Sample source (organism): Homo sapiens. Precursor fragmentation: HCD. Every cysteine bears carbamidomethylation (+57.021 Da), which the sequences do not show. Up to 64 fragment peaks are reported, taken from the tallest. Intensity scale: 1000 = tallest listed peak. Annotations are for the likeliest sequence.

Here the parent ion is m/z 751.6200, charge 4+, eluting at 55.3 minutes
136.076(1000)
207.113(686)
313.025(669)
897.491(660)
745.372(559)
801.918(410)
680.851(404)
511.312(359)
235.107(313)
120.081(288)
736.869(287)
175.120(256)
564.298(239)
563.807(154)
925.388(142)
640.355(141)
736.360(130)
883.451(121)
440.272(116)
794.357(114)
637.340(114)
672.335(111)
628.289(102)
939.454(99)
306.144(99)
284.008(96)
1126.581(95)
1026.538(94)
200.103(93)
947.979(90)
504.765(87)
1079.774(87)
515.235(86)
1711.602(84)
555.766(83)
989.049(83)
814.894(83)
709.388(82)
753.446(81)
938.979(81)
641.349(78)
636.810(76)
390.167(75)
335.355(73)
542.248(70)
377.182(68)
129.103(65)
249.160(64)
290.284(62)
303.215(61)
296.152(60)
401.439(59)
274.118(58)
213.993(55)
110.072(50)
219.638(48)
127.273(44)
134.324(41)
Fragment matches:
  175.120 y(1)
  303.215 y(2)
  440.272 y(3)
  511.312 y(4)
  640.355 y(5)
  753.446 y(6)
  897.491 y(8)
  1126.581 y(10)
  563.807 y(10)²⁺
  637.340 y(11)²⁺
  680.851 y(12)²⁺
  745.372 y(13)²⁺
  801.918 y(14)²⁺
  883.451 y(15)²⁺
  794.357 b(8)
  925.388 b(9)
  504.765 y(9)-NH3²⁺
  672.335 y(12)-NH3²⁺
  736.360 y(13)-H2O²⁺
  736.869 y(13)-NH3²⁺
  938.979 y(16)-NH3²⁺
  200.103 internal-AQ
  207.113 internal-SF-CO
  235.107 internal-SF
  377.182 internal-FTQ
  110.072 immonium H
  120.081 immonium F
  136.076 immonium Y
Sequence: AANSHQGQMLAQYIESFTQGSIEAHKR as its M+1 isotope
ID confidence: highly likely
Modified residues: none | Bond coverage: 15 of 26 | Taxon: Homo sapiens | Stretches of unproven order: A1-Q8, L10-Q12, T18-Q19, G20-S21